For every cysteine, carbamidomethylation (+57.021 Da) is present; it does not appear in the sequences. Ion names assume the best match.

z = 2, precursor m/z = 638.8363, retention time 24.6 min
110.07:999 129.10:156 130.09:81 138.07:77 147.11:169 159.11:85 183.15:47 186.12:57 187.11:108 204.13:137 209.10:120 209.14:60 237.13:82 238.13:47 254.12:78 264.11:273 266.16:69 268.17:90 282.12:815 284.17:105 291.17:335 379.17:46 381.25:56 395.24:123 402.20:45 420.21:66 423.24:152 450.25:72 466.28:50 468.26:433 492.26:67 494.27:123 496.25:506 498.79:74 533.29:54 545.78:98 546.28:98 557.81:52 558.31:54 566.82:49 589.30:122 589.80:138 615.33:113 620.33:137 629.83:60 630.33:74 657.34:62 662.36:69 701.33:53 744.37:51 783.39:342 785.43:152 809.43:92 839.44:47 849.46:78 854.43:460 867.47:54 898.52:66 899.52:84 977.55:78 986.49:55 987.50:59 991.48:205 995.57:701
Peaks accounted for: 110.07 imm. H, 129.10 y(1)-H2O, 130.09 y(1)-NH3, 147.11 y(1), 159.11 a(2), 186.12 y(2)-H2O, 187.11 b(2), 204.13 y(2), 209.10 internal-HA, 209.14 internal-VH-CO, 237.13 internal-VH, 268.17 b(3)-H2O, 291.17 y(3), 395.24 a(4), 402.20 y(4)-H2O, 420.21 y(4), 423.24 b(4), 466.28 a(5), 494.27 b(5), 496.25 y(9)++, 533.29 y(5), 545.78 y(10)++, 546.28 y(10)++ isotope, 589.30 y(11)++, 589.80 y(11)++ isotope, 620.33 y(6), 629.83 precursor-H2O++, 630.33 precursor-H2O++ isotope, 657.34 b(6), 744.37 b(7), 783.39 y(7), 839.44 b(8)-H2O, 854.43 y(8), 986.49 b(9), 987.50 b(9) isotope, 991.48 y(9)
Ranking: {"VSVHAYSLESGK": 0.90}
PTMs: none | Molecular formula: C56H89N15O19 | Monoisotopic mass: 1275.6459 Da | Intensity explained: 59% | Cleavages seen: 11 of 11 | Order not fixed by the main ion series: none

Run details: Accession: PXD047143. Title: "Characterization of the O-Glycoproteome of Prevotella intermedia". Taxon: Prevotella intermedia ATCC 25611 = DSM 20706. Sample conditions: strain: ATCC 25611. Peptides were generated by digestion with trypsin. Acquired on Orbitrap Fusion Lumos.